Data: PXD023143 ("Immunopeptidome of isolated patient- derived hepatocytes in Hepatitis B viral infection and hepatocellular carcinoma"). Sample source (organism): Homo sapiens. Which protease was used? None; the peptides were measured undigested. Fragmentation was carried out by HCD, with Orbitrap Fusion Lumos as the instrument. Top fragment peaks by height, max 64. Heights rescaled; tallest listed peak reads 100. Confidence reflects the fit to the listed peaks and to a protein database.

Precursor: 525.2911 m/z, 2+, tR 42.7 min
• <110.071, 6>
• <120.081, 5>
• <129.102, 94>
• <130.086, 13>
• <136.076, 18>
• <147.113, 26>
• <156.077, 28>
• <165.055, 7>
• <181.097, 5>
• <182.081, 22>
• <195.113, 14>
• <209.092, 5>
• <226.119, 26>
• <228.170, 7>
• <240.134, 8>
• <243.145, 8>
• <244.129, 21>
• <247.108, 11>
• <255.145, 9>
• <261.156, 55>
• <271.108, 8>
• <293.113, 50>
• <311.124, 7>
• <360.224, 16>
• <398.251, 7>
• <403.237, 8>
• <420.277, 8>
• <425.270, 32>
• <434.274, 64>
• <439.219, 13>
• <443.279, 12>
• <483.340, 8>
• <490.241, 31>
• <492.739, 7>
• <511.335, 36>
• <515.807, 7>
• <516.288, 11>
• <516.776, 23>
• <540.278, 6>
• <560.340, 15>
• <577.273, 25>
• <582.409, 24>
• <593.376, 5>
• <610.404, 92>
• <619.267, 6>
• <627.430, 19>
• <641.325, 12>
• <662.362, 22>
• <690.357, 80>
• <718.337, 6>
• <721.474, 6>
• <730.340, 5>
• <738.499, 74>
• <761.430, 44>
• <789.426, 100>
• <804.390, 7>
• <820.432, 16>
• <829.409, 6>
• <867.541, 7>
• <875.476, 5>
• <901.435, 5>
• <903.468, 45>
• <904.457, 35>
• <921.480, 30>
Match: RAFDSIVNK
Chance of being right: 0.99
Alternative assignments: none in contention
Error: +1.1 ppm
Matched intensity: 45%
From protein: Dedicator of cytokinesis protein 8 (DOCK8, Q8NF50)
Protein's organism: Homo sapiens
Precursor neutral mass: 1048.568 Da
Matched peaks:
• <110.071, 6> [?]
• <120.081, 5> [imm. F]
• <129.102, 94> [y_1-H2O]
• <130.086, 13> [y_1-NH3]
• <136.076, 18> [?]
• <147.113, 26> [y_1]
• <156.077, 28> [?]
• <165.055, 7> [?]
• <181.097, 5> [?]
• <182.081, 22> [?]
• <195.113, 14> [?]
• <209.092, 5> [?]
• <226.119, 26> [?]
• <228.170, 7> [?]
• <240.134, 8> [?]
• <243.145, 8> [y_2-H2O]
• <244.129, 21> [y_2-NH3]
• <247.108, 11> [?]
• <255.145, 9> [?]
• <261.156, 55> [y_2]
• <271.108, 8> [?]
• <293.113, 50> [?]
• <311.124, 7> [?]
• <360.224, 16> [y_3]
• <398.251, 7> [?]
• <403.237, 8> [?]
• <420.277, 8> [?]
• <425.270, 32> [?]
• <434.274, 64> [?]
• <439.219, 13> [?]
• <443.279, 12> [?]
• <483.340, 8> [?]
• <490.241, 31> [b_4]
• <492.739, 7> [?]
• <511.335, 36> [?]
• <515.807, 7> [?]
• <516.288, 11> [parent-H2O++]
• <516.776, 23> [parent-NH3++]
• <540.278, 6> [?]
• <560.340, 15> [y_5]
• <577.273, 25> [b_5]
• <582.409, 24> [?]
• <593.376, 5> [?]
• <610.404, 92> [?]
• <619.267, 6> [?]
• <627.430, 19> [?]
• <641.325, 12> [?]
• <662.362, 22> [a_6]
• <690.357, 80> [b_6]
• <718.337, 6> [?]
• <721.474, 6> [?]
• <730.340, 5> [?]
• <738.499, 74> [?]
• <761.430, 44> [a_7]
• <789.426, 100> [b_7]
• <804.390, 7> [?]
• <820.432, 16> [?]
• <829.409, 6> [?]
• <867.541, 7> [?]
• <875.476, 5> [a_8]
• <901.435, 5> [?]
• <903.468, 45> [b_8]
• <904.457, 35> [?]
• <921.480, 30> [?]